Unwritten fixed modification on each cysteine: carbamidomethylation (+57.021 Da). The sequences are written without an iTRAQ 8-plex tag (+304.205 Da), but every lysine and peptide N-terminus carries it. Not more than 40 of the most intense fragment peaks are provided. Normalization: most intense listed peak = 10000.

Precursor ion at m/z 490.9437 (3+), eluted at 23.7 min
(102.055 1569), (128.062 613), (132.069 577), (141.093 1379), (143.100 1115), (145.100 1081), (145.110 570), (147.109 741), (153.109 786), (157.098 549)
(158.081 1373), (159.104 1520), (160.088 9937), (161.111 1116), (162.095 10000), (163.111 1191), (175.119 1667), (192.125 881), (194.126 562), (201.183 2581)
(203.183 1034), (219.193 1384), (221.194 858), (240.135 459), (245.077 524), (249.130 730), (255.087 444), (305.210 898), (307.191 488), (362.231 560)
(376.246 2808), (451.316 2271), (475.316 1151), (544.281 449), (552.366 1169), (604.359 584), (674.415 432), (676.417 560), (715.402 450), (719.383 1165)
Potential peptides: {"AVEDEATK": "firm"}
Organism: Homo sapiens
Precursor neutral mass: 1469.809 Da
Order not fixed by the main ion series: E5-A6
Fragment ions:
ion	m/z
y1	451.316
y2	552.366
b1	376.246
b2	475.316
b3	604.359
b4	719.383
Imm-E	102.055
cleaved tag	305.210

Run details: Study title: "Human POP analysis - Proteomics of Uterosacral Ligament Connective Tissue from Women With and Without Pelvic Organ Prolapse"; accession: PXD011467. In terms of species, the sample is from Homo sapiens. The protease here was trypsin. Mass spectrometer: Q Exactive.